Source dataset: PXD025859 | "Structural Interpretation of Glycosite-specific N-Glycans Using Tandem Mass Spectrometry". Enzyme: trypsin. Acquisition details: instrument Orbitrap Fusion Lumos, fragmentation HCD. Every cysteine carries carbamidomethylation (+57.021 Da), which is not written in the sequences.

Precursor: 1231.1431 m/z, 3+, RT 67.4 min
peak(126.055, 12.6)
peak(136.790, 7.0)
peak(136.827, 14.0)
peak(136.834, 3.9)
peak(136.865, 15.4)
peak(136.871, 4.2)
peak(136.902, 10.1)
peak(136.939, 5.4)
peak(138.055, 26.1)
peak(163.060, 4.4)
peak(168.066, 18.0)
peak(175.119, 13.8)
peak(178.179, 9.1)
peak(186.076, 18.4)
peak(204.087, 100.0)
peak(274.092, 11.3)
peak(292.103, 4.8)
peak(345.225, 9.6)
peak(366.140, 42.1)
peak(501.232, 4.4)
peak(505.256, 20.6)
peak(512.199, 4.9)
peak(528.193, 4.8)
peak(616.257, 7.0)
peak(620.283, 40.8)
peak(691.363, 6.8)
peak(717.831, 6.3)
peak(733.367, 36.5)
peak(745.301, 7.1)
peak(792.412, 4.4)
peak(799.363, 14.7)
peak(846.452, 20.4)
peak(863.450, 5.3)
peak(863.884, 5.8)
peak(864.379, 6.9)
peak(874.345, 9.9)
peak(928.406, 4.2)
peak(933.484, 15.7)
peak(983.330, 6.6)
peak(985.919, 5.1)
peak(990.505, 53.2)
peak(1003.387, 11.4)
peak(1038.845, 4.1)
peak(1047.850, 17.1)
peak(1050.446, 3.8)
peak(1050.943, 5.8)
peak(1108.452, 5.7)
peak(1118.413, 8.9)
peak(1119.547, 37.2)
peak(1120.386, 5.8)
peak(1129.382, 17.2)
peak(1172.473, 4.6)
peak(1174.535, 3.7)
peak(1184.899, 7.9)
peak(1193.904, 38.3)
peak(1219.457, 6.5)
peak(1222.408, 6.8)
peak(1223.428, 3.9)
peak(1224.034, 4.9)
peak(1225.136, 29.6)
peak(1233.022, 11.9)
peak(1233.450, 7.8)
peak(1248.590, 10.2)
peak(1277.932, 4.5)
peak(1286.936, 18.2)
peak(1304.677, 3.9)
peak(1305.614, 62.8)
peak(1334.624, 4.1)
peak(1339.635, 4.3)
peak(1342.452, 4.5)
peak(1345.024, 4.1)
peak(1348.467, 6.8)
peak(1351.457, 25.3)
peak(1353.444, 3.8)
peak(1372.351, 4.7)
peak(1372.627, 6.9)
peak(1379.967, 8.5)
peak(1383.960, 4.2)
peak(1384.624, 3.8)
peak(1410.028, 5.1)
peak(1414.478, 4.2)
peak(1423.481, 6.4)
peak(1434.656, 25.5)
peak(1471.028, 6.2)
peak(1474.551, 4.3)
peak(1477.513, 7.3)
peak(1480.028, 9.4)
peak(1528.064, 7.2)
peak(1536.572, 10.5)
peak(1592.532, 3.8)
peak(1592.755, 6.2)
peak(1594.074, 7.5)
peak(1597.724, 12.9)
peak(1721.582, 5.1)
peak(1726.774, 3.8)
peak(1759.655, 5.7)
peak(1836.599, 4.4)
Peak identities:
ion	m/z
y1+ +R	175.119
y3+ +GL	345.225
y4+ +C	505.256
y5+ +D	620.283
y6+ +L	733.367
y7+ +L	846.452
y8+ +S	933.484
y9+ +G	990.505
y10+ +E	1119.547
y11+ +E	1248.590
y12+ +G	1305.614
y13+ +E	1434.656
y13++	717.831
y14+ +Y	1597.724
y14++	799.363
y15+ +E	1726.774
y15++	863.884
y16++ +E	928.406
y17++ +D	985.919
y18++ +E	1050.446
y20++ +ED	1172.473
y23++ +DDD	1345.024
b5+	501.232
b6+ +D	616.257
b7+ +E	745.301
b8+ +E	874.345
b9+ +E	1003.387
b10+ +D	1118.413
b11+ +D	1233.450
b12+ +D	1348.467
b13+ +E	1477.513
b14+ +D	1592.532
b15+ +E	1721.582
b16+ +D	1836.599
b17++ +E	983.330
b18++ +E	1047.850
b19++ +Y	1129.382
b20++ +E	1193.904
b21++ +G	1222.408
b22++ +E	1286.936
b23++ +E	1351.457
b24++ +G	1379.967
b25++ +S	1423.481
b26++ +L	1480.028
b27++ +L	1536.572
b28++ +D	1594.074
b18-H2O++	1038.845
b19-H2O++	1120.386
b20-H2O++	1184.899
b22-H2O++	1277.932
b23-H2O++	1342.452
b25-H2O++	1414.478
b26-H2O++	1471.028
b27-NH3++	1528.064
prec-H2O+++	1225.136
y15++ iso1	864.379
y18++ iso1	1050.943
Likeliest peptide: GGKEEDEEEDDDEDEDEEYEGEEGSLLDCGLR
Match confidence: 0.99
Modifications: only the fixed ones
Elemental formula: C145H215N37O74S
Calculated mass: 3690.3919 Da
Mass error: +4.2 ppm
Bond coverage: 26 of 31
Protein: Anoctamin-8 (Ano8, Q6PB70)